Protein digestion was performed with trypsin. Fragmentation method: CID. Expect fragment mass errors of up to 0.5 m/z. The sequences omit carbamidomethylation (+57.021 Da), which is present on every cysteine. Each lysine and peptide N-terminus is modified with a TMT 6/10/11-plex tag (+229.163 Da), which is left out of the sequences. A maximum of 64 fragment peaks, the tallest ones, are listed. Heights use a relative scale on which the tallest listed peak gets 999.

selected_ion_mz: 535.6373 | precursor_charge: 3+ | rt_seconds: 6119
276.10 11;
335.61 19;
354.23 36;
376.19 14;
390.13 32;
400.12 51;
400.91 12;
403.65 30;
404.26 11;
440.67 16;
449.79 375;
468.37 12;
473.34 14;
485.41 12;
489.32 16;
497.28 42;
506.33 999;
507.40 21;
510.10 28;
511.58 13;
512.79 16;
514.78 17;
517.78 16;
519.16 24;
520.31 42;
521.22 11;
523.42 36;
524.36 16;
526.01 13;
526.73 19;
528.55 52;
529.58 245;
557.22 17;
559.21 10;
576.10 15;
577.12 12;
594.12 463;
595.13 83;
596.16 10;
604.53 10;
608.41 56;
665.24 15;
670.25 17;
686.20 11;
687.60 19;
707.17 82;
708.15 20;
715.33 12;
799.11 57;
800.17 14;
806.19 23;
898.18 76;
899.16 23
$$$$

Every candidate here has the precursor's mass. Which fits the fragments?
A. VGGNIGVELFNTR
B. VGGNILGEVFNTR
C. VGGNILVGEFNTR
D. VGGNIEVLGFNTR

The answer is VGGNIEVLGFNTR, option D. Matching the b and y ions to the spectrum gives 6 for A, 6 for B, 6 for C and 13 for D.

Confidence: confident
Marked peaks:
ion	m/z
y3	390.13
y5	594.12
y6	707.17
y6(2+)	354.23
y7	806.19
y7(2+)	403.65
b6	799.11
b6(2+)	400.12
b7	898.18
b7(2+)	449.79
b8(2+)	506.33
b10(2+)	608.41
y4-18	519.16
b8-18(2+)	497.28
p-18(3+)	529.58
y5 13C	595.13
y6 13C	708.15
b6 13C	800.17
b7 13C	899.16